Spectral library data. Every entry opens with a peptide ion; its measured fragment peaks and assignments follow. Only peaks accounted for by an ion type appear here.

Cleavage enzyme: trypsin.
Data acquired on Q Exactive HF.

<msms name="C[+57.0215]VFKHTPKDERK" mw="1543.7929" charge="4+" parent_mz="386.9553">
<peak_mz>110.071 120.081 129.102 130.086 133.043 147.113 226.155 232.110 239.114 260.105 266.157 276.170 286.150 303.211 432.254 547.281 772.424</peak_mz>
<abundance>51 55 100 4 23 4 4 49 14 4 4 4 5 3 20 12 5</abundance>
<label>"imm H" "imm F" "y1-H2O" "y1-NH3" "a1" "y1" "int. PK" "a2" "int. HT" "b2" "int. KH" "int. FK" "int. ER" "y2" "y3" "y4" "y6"</label>
</msms>
Conf.: 99%

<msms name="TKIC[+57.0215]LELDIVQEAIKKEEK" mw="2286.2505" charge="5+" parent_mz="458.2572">
<peak_mz>201.123 212.138 228.135 229.118 230.150 243.133 246.127 257.197 258.145 274.121 276.156 343.231 387.191 405.197 503.264 515.280 516.247 533.291 542.802 543.296 616.350 661.385 745.382 845.504 973.501</peak_mz>
<abundance>100 16 33 57 58 17 15 16 49 50 37 11 16 17 39 30 16 55 16 41 35 53 56 35 97</abundance>
<label>"int. LD-CO" "b2-H2O" "int. VQ" "int. LD" "b2" "b4-H2O++" "int. IC[+57.0215]-CO" "int. KK" "y2-H2O" "int. IC[+57.0215]" "y2" "b3" "y3-H2O" "y3" "b4" "y4-H2O" "int. IC[+57.0215]LE" "y4" "y9-H2O++" "y9-NH3++" "b5" "y5" "b6" "y7" "b8"</label>
</msms>
Conf.: 99%

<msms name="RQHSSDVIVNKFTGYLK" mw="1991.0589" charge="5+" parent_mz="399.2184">
<peak_mz>147.112 260.196 285.168 356.162 422.225 480.283 581.327 711.311 728.397 810.395 856.492</peak_mz>
<abundance>54 15 25 15 31 11 14 100 49 9 28</abundance>
<label>"y1" "y2" "b2" "b6++" "b3" "y4" "y5" "b6" "y6" "b7" "y7"</label>
</msms>
Conf.: 99%